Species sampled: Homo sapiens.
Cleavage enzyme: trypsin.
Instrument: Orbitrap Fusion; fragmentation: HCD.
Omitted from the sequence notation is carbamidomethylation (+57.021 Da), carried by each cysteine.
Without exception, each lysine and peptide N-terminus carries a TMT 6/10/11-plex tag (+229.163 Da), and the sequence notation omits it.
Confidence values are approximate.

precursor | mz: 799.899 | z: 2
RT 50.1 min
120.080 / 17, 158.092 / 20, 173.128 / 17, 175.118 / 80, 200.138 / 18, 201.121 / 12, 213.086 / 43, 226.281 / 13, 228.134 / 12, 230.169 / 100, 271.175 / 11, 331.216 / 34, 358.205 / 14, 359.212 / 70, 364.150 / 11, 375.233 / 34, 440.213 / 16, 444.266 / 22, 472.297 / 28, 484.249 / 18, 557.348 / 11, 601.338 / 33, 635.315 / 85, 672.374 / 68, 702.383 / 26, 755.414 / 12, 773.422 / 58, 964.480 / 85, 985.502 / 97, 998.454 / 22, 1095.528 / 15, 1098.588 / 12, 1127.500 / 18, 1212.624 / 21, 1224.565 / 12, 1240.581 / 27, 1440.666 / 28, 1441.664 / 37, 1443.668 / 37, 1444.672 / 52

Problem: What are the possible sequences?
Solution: {"EIETFDMESLR": "near certain"}

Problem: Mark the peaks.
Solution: 175.118 is y1; 375.233 is y3; 635.315 is y5; 998.454 is y8; 1127.500 is y9; 1240.581 is y10; 359.212 is b1; 472.297 is b2; 601.338 is b3; 702.383 is b4; 964.480 is b6; 1095.528 is b7; 1224.565 is b8; 158.092 is y1-NH3; 271.175 is y2-NH3; 358.205 is y3-NH3; 331.216 is a1; 173.128 is int(SL-CO); 201.121 is int(SL); 364.150 is int(TFD); 120.080 is F immonium; 230.169 is whole tag

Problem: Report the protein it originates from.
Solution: Serine/threonine-protein kinase TAO3 (TAOK3, Q9H2K8), residues 871 to 881.